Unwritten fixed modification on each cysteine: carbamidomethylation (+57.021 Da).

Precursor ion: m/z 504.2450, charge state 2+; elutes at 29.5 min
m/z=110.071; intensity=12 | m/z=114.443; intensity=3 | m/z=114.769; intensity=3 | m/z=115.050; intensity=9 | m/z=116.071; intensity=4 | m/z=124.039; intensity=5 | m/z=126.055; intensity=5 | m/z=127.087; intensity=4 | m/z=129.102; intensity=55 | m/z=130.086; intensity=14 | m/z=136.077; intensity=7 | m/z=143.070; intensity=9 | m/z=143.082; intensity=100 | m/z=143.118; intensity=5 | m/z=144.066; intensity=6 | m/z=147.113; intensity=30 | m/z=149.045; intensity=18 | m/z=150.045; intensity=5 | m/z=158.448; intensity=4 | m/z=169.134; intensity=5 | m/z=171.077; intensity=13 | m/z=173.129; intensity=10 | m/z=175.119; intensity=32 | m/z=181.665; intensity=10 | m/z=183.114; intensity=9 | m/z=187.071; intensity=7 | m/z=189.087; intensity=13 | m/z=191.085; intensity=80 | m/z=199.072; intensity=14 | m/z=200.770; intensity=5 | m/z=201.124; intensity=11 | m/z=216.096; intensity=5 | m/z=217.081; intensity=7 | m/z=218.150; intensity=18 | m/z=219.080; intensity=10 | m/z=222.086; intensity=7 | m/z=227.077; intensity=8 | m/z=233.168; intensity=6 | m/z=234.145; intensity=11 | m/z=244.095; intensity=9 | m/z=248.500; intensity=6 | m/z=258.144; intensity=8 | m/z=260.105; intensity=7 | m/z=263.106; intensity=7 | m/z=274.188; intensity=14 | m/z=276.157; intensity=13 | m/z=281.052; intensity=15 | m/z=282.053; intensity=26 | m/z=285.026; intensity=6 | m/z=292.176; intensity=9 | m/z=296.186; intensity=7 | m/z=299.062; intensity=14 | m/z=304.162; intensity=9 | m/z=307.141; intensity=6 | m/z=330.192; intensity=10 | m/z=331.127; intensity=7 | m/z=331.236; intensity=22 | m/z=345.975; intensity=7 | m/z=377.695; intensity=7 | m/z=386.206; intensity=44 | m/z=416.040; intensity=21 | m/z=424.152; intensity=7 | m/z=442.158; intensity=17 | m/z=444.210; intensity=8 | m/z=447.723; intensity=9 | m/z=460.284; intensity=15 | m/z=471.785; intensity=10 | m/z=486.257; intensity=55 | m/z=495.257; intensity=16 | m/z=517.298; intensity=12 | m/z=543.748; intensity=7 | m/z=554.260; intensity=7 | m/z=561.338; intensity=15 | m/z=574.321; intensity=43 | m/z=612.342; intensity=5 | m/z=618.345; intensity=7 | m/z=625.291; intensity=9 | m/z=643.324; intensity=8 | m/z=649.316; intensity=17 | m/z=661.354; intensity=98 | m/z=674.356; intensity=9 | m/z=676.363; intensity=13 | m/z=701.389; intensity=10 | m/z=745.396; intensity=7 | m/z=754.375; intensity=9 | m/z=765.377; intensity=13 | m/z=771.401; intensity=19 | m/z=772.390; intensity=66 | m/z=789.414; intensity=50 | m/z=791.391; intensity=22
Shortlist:
1. SMQSGGELAK, probability 0.99
Molecular formula: C40H70N12O16S; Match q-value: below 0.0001; Source protein: HTH-type transcriptional regulatory protein RaaS (raaS, O86312); Protein positions: 101-110; Taxon: Mycobacterium tuberculosis; Precursor neutral mass: 1006.475 Da; Order not fixed by the main ion series: S1-M2
What each peak is:
mz,ion
129.102,y1-H2O
130.086,y1-NH3
147.113,y1
191.085,a2
201.124,y2-NH3
218.150,y2
219.080,b2
244.095,int(GGE)
331.127,int(SGGE)
331.236,y3
386.206,y8-H2O 2+
460.284,y4
517.298,y5
574.321,y6
661.354,y7
771.401,y8-H2O
772.390,y8-NH3
789.414,y8

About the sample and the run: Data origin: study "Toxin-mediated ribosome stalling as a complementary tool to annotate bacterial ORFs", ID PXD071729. The biological source of the sample is Mycobacterium tuberculosis H37Rv. The proteins had been digested by trypsin. Data acquired on Orbitrap Eclipse.